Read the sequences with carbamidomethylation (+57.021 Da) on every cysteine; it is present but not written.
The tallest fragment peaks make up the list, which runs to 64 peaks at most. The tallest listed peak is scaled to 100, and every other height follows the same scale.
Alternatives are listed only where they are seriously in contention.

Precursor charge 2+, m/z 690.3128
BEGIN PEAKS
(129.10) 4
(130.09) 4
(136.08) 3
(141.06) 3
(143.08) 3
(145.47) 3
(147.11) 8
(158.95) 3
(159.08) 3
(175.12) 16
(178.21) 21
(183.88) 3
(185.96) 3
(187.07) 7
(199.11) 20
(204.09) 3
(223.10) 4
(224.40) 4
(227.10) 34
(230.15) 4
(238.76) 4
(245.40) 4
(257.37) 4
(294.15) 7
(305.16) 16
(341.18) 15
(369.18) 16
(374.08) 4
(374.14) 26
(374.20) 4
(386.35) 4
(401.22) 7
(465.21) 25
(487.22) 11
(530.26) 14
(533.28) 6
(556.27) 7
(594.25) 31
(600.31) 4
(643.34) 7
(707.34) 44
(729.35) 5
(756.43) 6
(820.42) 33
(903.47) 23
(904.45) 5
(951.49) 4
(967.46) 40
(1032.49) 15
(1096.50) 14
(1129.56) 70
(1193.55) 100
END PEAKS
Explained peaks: y1 +K (147.11), y2 +M[Oxidation] (294.15), y4 +GN (465.21), y5 +E (594.25), y6 +L (707.34), y7 +L (820.42), y8 +M[Oxidation] (967.46), y9 +E (1096.50), y10 +P (1193.55), b2 +AD (187.07), y1-H2O (129.10), y1-NH3 (130.09), y2-CH4SO (230.15), y4-CH4SO (401.22), y5-CH4SO (530.26), y6-CH4SO (643.34), y7-CH4SO (756.43), y8-CH4SO (903.47), y10-CH4SO (1129.56), a2 (159.08), internal-PE-CO (199.11), internal-PE (227.10), internal-PEM[Oxidation] (374.14), internal-PEM[Oxidation]L (487.22), internal-PEM[Oxidation]LL (600.31), internal-PEM[Oxidation]LLE (729.35)
Best candidate: ADPEM[Oxidation]LLEGNM[Oxidation]K
Certainty: secure, 99%
Calculated monoisotopic mass: 1378.6109 Da; Cleavages seen: 9 of 11; Protein match: Guanine nucleotide-binding protein-like 3 homolog (LOC113502427, A0A7E5WGH2); Organism: Trichoplusia ni; Precursor neutral mass: 1378.611 Da; Order taken from the database: A1-D2, G9-N10

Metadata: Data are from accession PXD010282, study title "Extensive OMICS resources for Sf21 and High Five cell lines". The study's record names Spodoptera frugiperda and Trichoplusia ni. Sample conditions: strain: High Five; material: cells; extract: tryptic peptides, high pH reversed-phase prefractionated; method: MaxQuant Andromeda peak list, HCD FTMS. The digestion used trypsin. Where isotope peaks gave a fragment's charge, it was converted to its singly charged m/z.